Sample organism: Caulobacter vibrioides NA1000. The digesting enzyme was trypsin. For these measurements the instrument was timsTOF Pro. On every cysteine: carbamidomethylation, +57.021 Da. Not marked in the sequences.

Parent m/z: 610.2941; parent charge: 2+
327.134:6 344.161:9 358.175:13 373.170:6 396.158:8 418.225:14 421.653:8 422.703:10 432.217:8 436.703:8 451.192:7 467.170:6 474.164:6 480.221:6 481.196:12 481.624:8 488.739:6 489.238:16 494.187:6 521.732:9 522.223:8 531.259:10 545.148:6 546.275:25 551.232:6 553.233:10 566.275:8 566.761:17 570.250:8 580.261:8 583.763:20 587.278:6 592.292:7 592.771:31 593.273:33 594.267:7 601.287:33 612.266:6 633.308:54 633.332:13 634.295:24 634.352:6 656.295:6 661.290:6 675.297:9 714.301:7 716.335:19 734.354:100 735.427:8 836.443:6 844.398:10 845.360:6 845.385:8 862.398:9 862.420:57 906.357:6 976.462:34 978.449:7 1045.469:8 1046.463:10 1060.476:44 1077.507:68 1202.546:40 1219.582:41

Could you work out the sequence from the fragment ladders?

With a charge of 2+, the precursor at m/z 610.2941 amounts to 1218.574 Da as a neutral molecule.

With water plus a proton (19.018) as the starting point, the y ladder from the C-terminus reads:
y? 418.225: +399.207 = an unread stretch
y? 546.275: +128.050 = Q
y? 633.308: +87.033 = S
y? 734.354: +101.046 = T
y? 862.420: +128.066 = Q
y? 976.462: +114.042 = N
y? 1077.507: +101.045 = T
From: last y ion; to: whole peptide (MH+); difference: 142.07 = maybe A + A

Reading from the N-terminal end, the b series starts at a proton (1.007):
b? 358.175: +357.168 = an unread stretch
b? 587.278: +229.103 = a gap, perhaps Q + T
b? 1045.469: +458.191 = an unread stretch
What remains between the final b ion and the whole peptide (MH+, less water)? 156.10 = R

Joining the ladders at b 1045.469 and y 418.225: 243.11 = a gap, perhaps D + K, or G + W

So far the sequence reads {142.07}TNQTSQ{243.11}R, with masses in place of the unread parts.

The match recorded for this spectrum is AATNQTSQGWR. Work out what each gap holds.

142.07 = AA (calculated 142.074)
243.11 = GW (calculated 243.101)
Calculated mass 1218.574 Da; observed 1218.574 Da.

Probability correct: 0.99
Peak annotations: 418.225 is y(3)+ | 546.275 is y(4)+ | 633.308 is y(5)+ | 734.354 is y(6)+ | 862.420 is y(7)+ | 976.462 is y(8)+ | 488.739 is y(8)++ | 1077.507 is y(9)+ | 358.175 is b(4)+ | 587.278 is b(6)+ | 1045.469 is b(10)+ | 716.335 is y(6)-H2O+ | 844.398 is y(7)-H2O+ | 845.385 is y(7)-NH3+ | 422.703 is y(7)-H2O++ | 480.221 is y(8)-NH3++ | 1060.476 is y(9)-NH3+ | 570.250 is b(6)-NH3+ | 656.295 is b(7)-H2O+ | 601.287 is p-H2O++ | 1219.582 is p+ | 1046.463 is b(10)+ isotope